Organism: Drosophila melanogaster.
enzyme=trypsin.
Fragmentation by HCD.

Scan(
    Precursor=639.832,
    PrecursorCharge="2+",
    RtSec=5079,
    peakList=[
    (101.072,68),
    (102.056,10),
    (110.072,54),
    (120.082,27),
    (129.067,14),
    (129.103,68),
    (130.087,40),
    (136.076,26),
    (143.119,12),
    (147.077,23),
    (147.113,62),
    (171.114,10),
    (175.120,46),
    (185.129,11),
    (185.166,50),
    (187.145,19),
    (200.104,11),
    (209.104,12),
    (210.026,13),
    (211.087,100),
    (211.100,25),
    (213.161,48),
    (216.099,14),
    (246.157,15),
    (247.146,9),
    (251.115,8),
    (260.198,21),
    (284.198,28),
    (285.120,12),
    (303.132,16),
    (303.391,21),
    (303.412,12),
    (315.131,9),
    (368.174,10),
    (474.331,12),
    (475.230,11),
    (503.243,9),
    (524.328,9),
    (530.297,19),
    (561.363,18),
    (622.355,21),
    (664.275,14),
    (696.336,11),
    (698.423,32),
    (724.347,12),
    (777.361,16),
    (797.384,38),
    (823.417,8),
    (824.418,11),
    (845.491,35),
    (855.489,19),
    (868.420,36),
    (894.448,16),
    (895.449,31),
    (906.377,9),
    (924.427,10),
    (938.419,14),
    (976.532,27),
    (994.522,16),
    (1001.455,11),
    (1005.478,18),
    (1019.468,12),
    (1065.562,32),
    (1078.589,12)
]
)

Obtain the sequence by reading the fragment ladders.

Since the precursor at m/z 639.832 has charge 2+, its neutral mass is 1277.649 Da.

y ions, from the C-terminus, starting at water plus a proton (19.018):
y1 147.113: +128.095 = K
y2 260.198: +113.085 = L/I
y4 474.331: +214.133 = a gap consistent with L/I + T
y5 561.363: +87.032 = S
y6 698.423: +137.060 = H
y7 845.491: +147.068 = F
y8 976.532: +131.041 = M
Delta (MH+ - last y): 302.12 = a gap that this step does not resolve

b ions: N-terminus first, starting mass one proton (1.007):
b? 303.132: +302.125 = a gap that this step does not resolve
b? 906.377: +603.245 = a gap that this step does not resolve
b? 1019.468: +113.091 = L/I
Last b ion to MH+ minus water: 241.18 = a gap consistent with K + L/I

The complement of y 474.331 lies 101.04 from b 906.377: T

Sequence with mass gaps: [302.125 Da]MFHSTLLK. L stands for leucine or isoleucine, which have the same mass.

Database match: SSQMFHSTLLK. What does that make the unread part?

SSQ accounts for the 302.125 gap (calc. 302.123).
Total: 1277.644 Da calculated, 1277.649 Da from the precursor.

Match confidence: 99%
Assigned peaks: 101.072 is Q immonium | 129.103 is y1-H2O | 147.113 is y1 | 110.072 is H immonium | 130.087 is y1-NH3 | 845.491 is y7 | 698.423 is y6 | 976.532 is y8 | 120.082 is F immonium | 147.077 is a2 | 260.198 is y2 | 561.363 is y5 | 303.132 is b3 | 285.120 is b3-H2O | 474.331 is y4 | 1019.468 is b9 | 1001.455 is b9-H2O | 906.377 is b8
Probably mixed in: VLAVAVYNHYK/2 at m/z 638.86, with 213.161 is b2 | 284.198 is b3 | 724.347 is y5 | 823.417 is y6 | 894.448 is y7